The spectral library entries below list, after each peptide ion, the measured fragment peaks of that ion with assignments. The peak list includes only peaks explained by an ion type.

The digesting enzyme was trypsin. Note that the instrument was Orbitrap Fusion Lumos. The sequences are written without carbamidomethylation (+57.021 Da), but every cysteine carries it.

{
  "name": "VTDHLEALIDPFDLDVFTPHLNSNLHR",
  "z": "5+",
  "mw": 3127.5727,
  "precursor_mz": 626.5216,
  "masses": [110.071, 120.081, 175.119, 201.123, 217.133, 229.118, 235.119, 245.128, 312.177, 344.143, 360.154, 475.179, 566.289, 588.268, 695.336, 740.379, 766.372, 851.455, 853.462, 879.456, 889.446, 962.981, 990.519, 1087.571, 1107.563, 1188.623, 1317.671, 1335.688, 1549.783, 1759.902, 2022.026],
  "heights": [6, 25, 7, 8, 12, 9, 8, 5, 4, 7, 22, 8, 10, 12, 14, 18, 46, 5, 23, 26, 6, 7, 32, 100, 16, 15, 9, 15, 25, 15, 5],
  "label": ["H immonium", "F immonium", "y1", "b2", "internal-PF-CO", "internal-ID", "internal-PH", "internal-PF", "y2", "internal-DLD", "internal-DPF", "internal-DPFD", "b5", "internal-PFDLD", "b6", "y6", "b7", "a8", "y7", "b8", "y15++", "y16++", "y8", "y9", "b10", "y10", "y11-H2O", "y11", "y13", "y15-H2O", "y17"]
}
Conf.: high